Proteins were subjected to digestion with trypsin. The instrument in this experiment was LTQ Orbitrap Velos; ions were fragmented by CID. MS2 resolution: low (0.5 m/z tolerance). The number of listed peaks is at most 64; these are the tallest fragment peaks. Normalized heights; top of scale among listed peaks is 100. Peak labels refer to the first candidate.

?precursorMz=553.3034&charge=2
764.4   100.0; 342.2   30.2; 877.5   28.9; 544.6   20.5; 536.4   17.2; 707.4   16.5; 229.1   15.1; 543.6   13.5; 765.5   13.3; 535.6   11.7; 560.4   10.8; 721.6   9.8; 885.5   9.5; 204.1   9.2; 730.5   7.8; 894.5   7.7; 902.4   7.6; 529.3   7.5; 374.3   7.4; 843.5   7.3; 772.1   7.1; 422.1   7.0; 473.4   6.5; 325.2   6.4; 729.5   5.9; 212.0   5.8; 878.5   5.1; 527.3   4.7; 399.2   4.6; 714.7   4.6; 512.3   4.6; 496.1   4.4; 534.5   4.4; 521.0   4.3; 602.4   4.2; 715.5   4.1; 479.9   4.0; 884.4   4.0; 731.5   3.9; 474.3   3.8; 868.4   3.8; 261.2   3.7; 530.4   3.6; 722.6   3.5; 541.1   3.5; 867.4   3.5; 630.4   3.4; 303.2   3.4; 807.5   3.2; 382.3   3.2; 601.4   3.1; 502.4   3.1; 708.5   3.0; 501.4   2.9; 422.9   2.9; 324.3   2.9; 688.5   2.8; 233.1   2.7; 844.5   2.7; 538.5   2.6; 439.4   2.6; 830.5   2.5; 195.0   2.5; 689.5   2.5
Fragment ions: y2 at 204.1; y3 at 303.2; y4 at 374.3; y5 at 473.4; y6 at 560.4; y7 at 707.4; y8 at 764.4; y9 at 877.5; b2 at 229.1; b3 at 342.2; b4 at 399.2; b9 at 902.4; b2-NH3 at 212.0; b3-NH3 at 325.2; b4-NH3 at 382.3; b5-NH3 at 529.3; b9-H2O at 884.4; b9-NH3 at 885.5; precursor-H2O++ at 544.6; y7 M+1 at 708.5; y8 M+1 at 765.5; y9 M+1 at 878.5
Best hit: NNLGFSVAVGK
Confidence: 0.99
Runners-up: n/a
Molecular formula: C49H80N14O15; Monoisotopic mass: 1104.5928 Da; Explained intensity: 61%; Bonds covered: 8 of 10; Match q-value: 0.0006; Measured neutral mass: 1104.592 Da; Order not fixed by the main ion series: G10-K11